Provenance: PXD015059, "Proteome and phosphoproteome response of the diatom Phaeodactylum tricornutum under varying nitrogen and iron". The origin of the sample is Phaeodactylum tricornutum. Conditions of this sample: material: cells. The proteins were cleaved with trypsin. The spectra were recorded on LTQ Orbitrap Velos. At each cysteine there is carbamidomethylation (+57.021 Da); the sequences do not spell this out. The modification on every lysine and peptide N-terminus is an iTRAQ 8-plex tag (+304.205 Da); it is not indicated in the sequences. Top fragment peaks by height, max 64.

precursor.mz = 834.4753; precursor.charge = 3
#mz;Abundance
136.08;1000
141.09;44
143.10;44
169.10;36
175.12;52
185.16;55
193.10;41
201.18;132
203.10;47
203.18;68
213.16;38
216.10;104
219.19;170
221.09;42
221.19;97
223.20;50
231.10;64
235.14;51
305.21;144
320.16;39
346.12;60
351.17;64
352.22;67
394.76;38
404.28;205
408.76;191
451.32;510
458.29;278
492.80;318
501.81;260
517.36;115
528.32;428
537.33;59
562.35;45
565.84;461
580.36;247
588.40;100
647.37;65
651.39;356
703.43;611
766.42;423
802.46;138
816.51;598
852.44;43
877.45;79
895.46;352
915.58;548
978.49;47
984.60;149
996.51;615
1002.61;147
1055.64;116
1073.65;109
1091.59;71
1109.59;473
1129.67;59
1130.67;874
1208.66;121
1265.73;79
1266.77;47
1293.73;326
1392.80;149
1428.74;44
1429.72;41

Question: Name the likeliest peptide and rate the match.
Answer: VLADIVSAGYVLTEDAEK (secure)

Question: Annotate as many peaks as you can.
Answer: imm Y at 136.08, int IV-CO at 185.16, int GY-CO at 193.10, int IV at 213.16, int SAG at 216.10, int GY at 221.09, int TE at 231.10, cleaved tag at 305.21, int GYV at 320.16, int TED at 346.12, b1 at 404.28, y1 at 451.32, b2 at 517.36, y2-H2O at 562.35, y2 at 580.36, b3 at 588.40, y3 at 651.39, b4 at 703.43, y4 at 766.42, b5 at 816.51, y5-H2O at 877.45, y5 at 895.46, b6 at 915.58, b7-H2O at 984.60, y6 at 996.51, b7 at 1002.61, b8-H2O at 1055.64, b8 at 1073.65, y7-H2O at 1091.59, y7 at 1109.59, b9 at 1130.67, y8 at 1208.66, a10 at 1265.73, b10 at 1293.73, b11 at 1392.80, y10 at 1428.74

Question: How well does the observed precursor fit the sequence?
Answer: Computed m/z 834.4701, giving +6.2 ppm error.